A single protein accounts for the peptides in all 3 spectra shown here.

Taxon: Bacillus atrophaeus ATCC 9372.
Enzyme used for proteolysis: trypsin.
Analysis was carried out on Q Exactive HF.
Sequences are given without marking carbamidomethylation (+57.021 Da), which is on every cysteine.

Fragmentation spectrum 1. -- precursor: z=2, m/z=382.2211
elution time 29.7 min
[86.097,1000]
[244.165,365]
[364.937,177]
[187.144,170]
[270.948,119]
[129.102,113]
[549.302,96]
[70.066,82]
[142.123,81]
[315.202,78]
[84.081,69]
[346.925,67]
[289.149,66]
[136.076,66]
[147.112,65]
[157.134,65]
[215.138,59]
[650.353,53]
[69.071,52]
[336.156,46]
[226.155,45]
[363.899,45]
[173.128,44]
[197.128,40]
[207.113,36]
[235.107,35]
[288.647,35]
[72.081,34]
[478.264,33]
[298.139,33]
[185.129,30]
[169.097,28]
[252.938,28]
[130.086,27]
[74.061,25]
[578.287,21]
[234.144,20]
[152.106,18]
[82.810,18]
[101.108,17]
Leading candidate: ITAYAPK 99%
Interpreted peaks:
147.11  y1+
244.17  y2+
315.20  y3+
478.26  y4+
549.30  y5+
650.35  y6+
215.14  b2+
129.10  y1-H2O+
130.09  y1-NH3+
226.16  y2-H2O+
197.13  b2-H2O+
187.14  a2+
169.10  AP internal
207.11  AY-CO internal
235.11  AY internal
336.16  TAY internal
70.07  immonium P
74.06  immonium T
84.08  immonium K-NH3
86.10  immonium L/I
101.11  immonium K
136.08  immonium Y

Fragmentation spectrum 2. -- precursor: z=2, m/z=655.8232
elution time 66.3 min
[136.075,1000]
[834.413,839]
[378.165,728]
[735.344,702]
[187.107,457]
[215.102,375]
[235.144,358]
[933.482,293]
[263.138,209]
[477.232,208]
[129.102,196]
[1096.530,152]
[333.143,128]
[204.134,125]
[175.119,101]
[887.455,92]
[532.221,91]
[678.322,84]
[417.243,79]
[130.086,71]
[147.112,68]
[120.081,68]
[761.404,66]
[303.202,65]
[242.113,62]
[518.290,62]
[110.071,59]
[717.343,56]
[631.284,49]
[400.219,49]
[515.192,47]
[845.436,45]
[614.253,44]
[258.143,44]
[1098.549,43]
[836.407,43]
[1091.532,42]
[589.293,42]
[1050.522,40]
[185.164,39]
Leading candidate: DVYVVGCTNVGK 99%
Interpreted peaks:
147.11  y1+
204.13  y2+
303.20  y3+
417.24  y4+
518.29  y5+
678.32  y6+
735.34  y7+
834.41  y8+
933.48  y9+
215.10  b2+
378.17  b3+
477.23  b4+
129.10  y1-H2O+
130.09  y1-NH3+
400.22  y4-NH3+
187.11  a2+
235.14  VY-CO internal
263.14  VY internal
136.08  immonium Y

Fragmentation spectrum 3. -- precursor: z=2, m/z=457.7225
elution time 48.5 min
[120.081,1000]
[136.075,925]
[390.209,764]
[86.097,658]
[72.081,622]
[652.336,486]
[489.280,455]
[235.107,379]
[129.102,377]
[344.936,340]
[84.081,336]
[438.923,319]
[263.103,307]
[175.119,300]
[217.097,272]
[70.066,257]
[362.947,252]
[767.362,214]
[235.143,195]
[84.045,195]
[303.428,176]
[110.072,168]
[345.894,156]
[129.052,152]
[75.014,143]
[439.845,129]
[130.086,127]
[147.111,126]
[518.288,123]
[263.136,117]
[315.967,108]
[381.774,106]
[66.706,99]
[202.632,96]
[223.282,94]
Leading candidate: FDYVSGAR 99%
Interpreted peaks:
175.12  y1+
390.21  y4+
489.28  y5+
652.34  y6+
767.36  y7+
263.10  b2+
235.11  a2+
72.08  immonium V
120.08  immonium F
136.08  immonium Y

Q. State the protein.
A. GTP-binding protein YqeH (BATR1942_11155, A0ABM5LZ54).

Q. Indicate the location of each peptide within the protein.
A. DVYVVGCTNVGK (161-172), FDYVSGAR (264-271), ITAYAPK (349-355).

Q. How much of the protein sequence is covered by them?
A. 27 of 366 residues covered (7%).